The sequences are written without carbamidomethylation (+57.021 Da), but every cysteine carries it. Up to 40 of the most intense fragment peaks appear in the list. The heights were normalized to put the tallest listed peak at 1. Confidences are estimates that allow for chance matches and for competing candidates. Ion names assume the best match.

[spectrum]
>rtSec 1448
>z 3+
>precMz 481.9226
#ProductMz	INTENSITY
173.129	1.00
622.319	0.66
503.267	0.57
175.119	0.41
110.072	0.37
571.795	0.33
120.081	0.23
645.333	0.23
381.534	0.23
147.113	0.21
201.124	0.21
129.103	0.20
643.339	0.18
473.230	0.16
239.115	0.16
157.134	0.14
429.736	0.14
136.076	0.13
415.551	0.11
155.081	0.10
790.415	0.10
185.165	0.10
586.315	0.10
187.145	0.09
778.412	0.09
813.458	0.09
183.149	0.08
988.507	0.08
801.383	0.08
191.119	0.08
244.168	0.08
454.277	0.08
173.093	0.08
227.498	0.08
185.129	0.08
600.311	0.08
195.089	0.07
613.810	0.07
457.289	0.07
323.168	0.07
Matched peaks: 175.119 y1 +R | 645.333 y5 | 323.168 y5++ | 429.736 y7++ +GR | 503.267 y8++ +F | 571.795 y9++ +H | 381.534 y9+++ | 622.319 y10++ +T | 201.124 b2 +SI | 988.507 y8-NH3 | 613.810 y10-NH3++ | 173.129 a2 | 239.115 internal-TH | 110.072 imm H | 120.081 imm F
Suggested sequence: SITHFGRPPFER
Certainty: confident
Mods: none; Formula: C66H98N20O17; Monoisotopic mass: 1442.7419 Da; Explained intensity: 64%; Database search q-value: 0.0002; Protein's organism: Bos taurus; Neutral mass: 1442.746 Da

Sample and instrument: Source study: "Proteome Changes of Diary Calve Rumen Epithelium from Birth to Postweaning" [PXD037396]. The origin of the sample is Bos taurus. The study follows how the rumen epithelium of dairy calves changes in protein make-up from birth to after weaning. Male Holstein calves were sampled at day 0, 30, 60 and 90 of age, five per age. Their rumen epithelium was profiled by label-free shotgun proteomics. Recorded for this sample: strain: Holstein; material: rumen epithelium. The protease here was trypsin. Fragment spectra were generated by HCD and measured on Q Exactive HF.